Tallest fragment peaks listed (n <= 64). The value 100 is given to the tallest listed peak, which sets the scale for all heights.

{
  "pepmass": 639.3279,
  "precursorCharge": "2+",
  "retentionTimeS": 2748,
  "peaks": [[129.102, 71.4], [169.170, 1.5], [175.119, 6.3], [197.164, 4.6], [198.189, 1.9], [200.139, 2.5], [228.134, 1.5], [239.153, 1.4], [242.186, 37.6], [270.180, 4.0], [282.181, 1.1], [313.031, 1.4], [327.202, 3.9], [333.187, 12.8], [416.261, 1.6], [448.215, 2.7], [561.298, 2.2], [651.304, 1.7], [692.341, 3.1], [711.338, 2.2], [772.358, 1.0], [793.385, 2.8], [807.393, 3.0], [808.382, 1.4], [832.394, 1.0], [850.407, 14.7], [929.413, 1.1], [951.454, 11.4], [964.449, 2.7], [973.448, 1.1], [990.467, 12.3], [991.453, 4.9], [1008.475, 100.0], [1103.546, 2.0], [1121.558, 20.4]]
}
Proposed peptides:
* (+57.02)-VIGTGTMLDSAR | medium
Fragment matches:
  1008.48 y10
  129.10 a1
  242.19 a2
  1121.56 y11
  850.41 y8
  333.19 y3
  990.47 y10-H2O
  951.45 y9
  175.12 y1
  991.45 y10-NH3
  270.18 b2
  327.20 b3
  692.34 y6
  793.39 y7
  448.22 y4
  561.30 y5
  1103.55 b11
  832.39 y8-H2O

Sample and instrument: Source organism: Schistosoma mansoni. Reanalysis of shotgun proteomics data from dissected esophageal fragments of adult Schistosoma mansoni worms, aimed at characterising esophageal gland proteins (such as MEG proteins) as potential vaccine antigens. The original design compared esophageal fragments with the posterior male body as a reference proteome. The sample: material: esophageal fragment of adult worm; time: adult, 45 days after mouse infection. The peptides result from digestion with trypsin. The peptides were measured on Q Exactive HF.